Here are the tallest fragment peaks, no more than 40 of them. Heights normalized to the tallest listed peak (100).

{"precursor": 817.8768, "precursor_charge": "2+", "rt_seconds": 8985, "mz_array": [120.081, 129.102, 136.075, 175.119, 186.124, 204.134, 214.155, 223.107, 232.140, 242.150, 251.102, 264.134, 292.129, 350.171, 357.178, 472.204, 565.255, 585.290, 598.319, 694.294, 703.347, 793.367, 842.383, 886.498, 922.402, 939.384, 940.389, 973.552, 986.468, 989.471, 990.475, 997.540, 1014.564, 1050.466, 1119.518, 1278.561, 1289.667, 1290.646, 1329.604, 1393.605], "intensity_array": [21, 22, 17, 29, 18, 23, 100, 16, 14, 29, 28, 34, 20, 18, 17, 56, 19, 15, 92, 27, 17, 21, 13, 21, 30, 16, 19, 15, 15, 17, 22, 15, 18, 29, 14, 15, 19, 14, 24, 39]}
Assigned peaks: 175.119 y1 +R, 232.140 y2 +G, 565.255 y4 +WM(ox), 694.294 y5 +E, 793.367 y6 +V, 922.402 y7 +E, 1050.466 y8 +Q, 1393.605 y11 +DDL, 242.150 b2 +(cam)-AI, 357.178 b3 +D, 472.204 b4 +D, 585.290 b5 +L, 842.383 b7 +QE, 986.468 y8-CH4SO, 1329.604 y11-CH4SO, 214.155 a2
Hits:
1) (cam)-AIDDLQEVEWM(ox)GR | 0.60
2) (cam)-AIDDLQEVEW(ox)MGR | 0.15
3) anything else | 0.25
These differ only in where the modification sits.

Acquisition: The study examines how naturally resistant marine Synechococcus cyanobacteria resist infection by specialist and generalist cyanophages, and whether resistance acts outside the cell (blocking entry) or inside it (arrest during infection). Proteomics was run on cyanobacterial cultures infected with cyanophages, plus an uninfected culture. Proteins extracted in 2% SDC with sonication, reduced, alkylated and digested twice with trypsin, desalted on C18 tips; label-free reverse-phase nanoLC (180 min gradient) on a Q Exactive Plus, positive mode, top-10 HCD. Sample details: organism: Synechococcus; treatment: cyanophage infection. Proteolysis was carried out with trypsin. Fragmentation was done with HCD.